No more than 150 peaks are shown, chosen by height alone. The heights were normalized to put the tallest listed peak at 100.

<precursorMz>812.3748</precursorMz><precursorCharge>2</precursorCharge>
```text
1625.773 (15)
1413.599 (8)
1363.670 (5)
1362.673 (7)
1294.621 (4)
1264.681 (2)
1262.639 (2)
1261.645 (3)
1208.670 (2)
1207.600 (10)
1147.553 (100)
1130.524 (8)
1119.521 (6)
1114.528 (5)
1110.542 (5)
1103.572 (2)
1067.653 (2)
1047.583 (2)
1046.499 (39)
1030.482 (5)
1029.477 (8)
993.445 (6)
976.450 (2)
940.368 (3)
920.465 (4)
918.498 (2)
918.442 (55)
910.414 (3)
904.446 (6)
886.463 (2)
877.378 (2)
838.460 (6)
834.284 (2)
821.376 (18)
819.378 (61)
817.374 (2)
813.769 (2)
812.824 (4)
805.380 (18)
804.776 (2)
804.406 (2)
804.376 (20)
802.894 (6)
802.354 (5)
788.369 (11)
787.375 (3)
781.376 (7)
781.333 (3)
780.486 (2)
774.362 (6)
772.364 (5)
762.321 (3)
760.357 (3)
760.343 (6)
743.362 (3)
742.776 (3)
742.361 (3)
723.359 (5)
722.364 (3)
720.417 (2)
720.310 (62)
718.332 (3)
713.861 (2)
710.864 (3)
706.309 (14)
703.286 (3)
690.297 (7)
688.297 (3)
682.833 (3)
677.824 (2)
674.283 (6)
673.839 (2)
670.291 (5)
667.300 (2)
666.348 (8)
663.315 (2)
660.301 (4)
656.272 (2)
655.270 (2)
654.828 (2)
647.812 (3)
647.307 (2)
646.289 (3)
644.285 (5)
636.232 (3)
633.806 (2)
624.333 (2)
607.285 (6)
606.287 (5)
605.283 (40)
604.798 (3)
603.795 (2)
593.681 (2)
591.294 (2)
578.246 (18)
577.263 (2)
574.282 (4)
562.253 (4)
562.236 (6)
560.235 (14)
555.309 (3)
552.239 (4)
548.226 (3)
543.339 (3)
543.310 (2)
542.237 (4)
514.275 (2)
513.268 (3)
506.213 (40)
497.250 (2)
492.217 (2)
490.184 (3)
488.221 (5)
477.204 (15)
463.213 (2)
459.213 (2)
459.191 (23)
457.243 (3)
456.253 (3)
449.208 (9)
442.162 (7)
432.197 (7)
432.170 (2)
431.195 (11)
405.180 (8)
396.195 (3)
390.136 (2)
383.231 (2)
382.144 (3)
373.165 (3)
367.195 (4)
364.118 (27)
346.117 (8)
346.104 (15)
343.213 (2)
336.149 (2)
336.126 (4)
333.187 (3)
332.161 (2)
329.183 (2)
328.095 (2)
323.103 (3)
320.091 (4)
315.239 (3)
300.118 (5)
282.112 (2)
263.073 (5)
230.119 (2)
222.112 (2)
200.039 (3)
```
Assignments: y4 (506.21); y5 (605.28); y6 (720.31); y7 (819.38); y8 (918.44); y9 (1046.50); y10 (1147.55); y10++ (574.28); b2 (263.07); b3 (364.12); b4 (477.20); b5 (578.25); b6 (706.31); b8 (904.45); y3-NH3 (432.17); y6-NH3 (703.29); y7-NH3 (802.35); y9-NH3 (1029.48); y10-NH3 (1130.52); b3-CH4SO (300.12); b3-H2O (346.10); b4-H2O (459.19); b5-H2O (560.24); b6-H2O (688.30); b7-H2O (787.38); a3 (336.13); a4 (449.21); internal TQV (329.18); y5 M+1 (606.29); y9-NH3 M+1 (1030.48)
Plausible peptides: {"DM[Oxidation]TITQVVDVGNC[Carbamidomethyl]R": "confident"}
Formula: C64H110N20O25S2 | Calculated monoisotopic mass: 1622.7392 Da | Explained intensity: 55%

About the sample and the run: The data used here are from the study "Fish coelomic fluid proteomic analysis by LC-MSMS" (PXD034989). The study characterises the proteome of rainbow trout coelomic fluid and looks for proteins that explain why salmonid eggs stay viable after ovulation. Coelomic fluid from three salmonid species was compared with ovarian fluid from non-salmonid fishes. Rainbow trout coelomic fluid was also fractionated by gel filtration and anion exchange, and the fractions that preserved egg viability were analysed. The digest was prepared with trypsin. Acquisition was done on timsTOF Pro.